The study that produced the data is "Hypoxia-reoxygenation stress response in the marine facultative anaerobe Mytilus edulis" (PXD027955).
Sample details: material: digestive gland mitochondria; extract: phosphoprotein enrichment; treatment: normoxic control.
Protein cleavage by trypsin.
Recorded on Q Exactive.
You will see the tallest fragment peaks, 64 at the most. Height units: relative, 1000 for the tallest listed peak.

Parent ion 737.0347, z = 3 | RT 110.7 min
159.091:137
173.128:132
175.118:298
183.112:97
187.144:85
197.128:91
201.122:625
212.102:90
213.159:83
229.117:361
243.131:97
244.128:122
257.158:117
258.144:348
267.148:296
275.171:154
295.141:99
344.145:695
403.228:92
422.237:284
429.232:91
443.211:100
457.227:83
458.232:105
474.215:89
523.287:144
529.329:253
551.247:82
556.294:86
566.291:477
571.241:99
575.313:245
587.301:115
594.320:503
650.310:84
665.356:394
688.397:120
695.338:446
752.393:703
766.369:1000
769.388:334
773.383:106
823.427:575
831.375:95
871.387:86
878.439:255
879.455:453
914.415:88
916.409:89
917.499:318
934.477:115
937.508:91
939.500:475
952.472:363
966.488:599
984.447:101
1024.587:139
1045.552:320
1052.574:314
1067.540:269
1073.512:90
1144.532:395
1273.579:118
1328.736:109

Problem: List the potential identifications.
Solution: LDDLVDKTEDLEASAATFQK - 99%

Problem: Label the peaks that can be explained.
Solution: 201.122 = a2, 229.117 = b2, 244.128 = AAT internal, 257.158 = y2-H2O, 258.144 = y2-NH3, 275.171 = y2, 344.145 = b3, 422.237 = y3, 429.232 = a4, 443.211 = DDLV internal, 457.227 = b4, 474.215 = DKTE internal, 523.287 = y4, 556.294 = b5, 594.320 = y5, 665.356 = y6, 752.393 = y7, 823.427 = y8, 952.472 = y9, 1144.532 = b10

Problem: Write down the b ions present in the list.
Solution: b2, b3, b4, b5 and b10.

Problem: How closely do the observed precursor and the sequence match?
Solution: The theoretical m/z is 737.0339, which gives an error of +1.1 ppm.

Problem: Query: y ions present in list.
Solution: y2, y3, y4, y5, y6, y7, y8 and y9.